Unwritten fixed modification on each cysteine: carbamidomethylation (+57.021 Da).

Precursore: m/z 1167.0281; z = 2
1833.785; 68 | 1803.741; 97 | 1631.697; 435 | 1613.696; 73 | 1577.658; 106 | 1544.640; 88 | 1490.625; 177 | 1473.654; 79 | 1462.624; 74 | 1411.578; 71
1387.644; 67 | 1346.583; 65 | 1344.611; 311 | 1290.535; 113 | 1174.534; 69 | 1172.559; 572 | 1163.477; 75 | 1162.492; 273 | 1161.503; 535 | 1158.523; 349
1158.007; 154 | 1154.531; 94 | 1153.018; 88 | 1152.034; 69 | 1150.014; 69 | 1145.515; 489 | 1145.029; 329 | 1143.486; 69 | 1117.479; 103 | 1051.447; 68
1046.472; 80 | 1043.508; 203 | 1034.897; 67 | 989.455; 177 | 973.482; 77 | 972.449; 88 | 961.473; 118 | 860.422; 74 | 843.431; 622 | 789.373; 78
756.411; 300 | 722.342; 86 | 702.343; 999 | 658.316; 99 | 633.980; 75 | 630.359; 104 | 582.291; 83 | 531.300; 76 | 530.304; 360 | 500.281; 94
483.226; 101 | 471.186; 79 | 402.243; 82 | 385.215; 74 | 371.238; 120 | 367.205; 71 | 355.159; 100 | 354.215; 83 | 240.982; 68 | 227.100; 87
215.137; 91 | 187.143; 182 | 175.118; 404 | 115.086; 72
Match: TLRESDSAEGDEAESPEQQVR
Estimated confidence: 99%
Chemical formula: C92H149N29O42
Monoisotopic mass: 2332.0415 Da
Precursor mass error: +0.1 ppm
Matched intensity: 72%
Cleavages seen: 15 of 20
Precursor neutral mass: 2332.042 Da
Peak labels:
175.118 y1
402.243 y3
530.304 y4
756.411 y6
843.431 y7
1043.508 y9
1172.559 y10
1344.611 y12
1473.654 y13
1631.697 y15
1833.785 y17
215.137 b2
371.238 b3
500.281 b4
702.343 b6
789.373 b7
860.422 b8
989.455 b9
1046.472 b10
1161.503 b11
1290.535 b12
1490.625 b14
1577.658 b15
1803.741 b17
385.215 y3-NH3
1154.531 y10-H2O
1613.696 y15-H2O
1051.447 y19-NH3(2+)
354.215 b3-NH3
1143.486 b11-H2O
187.143 a2
1462.624 a14
1158.007 prec-H2O(2+)
1158.523 prec-NH3(2+)
227.100 internal PE
355.159 internal PEQ
582.291 internal PEQQV

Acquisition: Sample details: run type: standard. Fragmentation method: HCD. The sample consists of synthetic peptides.